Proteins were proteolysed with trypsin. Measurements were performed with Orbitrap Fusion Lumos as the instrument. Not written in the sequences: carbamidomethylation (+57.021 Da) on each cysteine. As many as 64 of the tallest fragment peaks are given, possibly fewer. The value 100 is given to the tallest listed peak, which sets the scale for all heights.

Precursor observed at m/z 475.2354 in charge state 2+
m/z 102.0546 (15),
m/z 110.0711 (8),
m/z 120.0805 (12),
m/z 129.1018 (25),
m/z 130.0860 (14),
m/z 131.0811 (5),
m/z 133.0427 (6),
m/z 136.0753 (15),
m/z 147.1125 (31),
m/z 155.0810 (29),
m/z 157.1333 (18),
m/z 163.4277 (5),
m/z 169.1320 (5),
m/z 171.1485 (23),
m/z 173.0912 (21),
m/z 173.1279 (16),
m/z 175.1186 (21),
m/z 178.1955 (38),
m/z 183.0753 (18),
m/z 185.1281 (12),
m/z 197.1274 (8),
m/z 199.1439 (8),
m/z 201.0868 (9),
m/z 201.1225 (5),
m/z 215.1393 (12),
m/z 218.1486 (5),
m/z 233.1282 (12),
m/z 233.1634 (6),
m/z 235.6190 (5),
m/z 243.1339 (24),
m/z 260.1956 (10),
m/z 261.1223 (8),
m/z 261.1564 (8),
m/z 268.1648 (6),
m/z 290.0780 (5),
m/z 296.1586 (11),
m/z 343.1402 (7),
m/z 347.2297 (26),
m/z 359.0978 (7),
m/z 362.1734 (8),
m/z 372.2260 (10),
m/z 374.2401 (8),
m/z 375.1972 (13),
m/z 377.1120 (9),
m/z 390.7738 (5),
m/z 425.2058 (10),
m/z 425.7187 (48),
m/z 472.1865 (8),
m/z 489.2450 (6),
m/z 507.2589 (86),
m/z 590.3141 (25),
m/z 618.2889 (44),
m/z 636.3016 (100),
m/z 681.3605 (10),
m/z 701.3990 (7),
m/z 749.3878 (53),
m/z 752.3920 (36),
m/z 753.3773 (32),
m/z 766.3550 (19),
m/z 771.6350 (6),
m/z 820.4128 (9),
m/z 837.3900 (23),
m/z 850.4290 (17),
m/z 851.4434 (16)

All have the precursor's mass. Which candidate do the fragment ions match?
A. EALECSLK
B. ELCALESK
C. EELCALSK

Option A, EALECSLK. b and y ions matched in the spectrum: 9 for A, 3 for B and 3 for C.

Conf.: 99%
What each peak is:
636.3016: y5
507.2589: y4
749.3878: y6
618.2889: y5-H2O
147.1125: y1
347.2297: y3
129.1018: y1-H2O
243.1339: int(LE)
173.0912: a2
183.0753: b2-H2O
157.1333: int(AL-CO)
173.1279: int(SL-CO)
102.0546: a1
130.0860: y1-NH3
375.1972: y6++
215.1393: int(LE-CO)
185.1281: int(AL)
296.1586: b3-H2O
425.2058: b4-H2O
260.1956: y2
820.4128: y7
201.0868: b2
377.1120: int(ECS)
489.2450: y4-H2O
133.0427: imm. C(cam)
290.0780: int(EC)
201.1225: int(SL)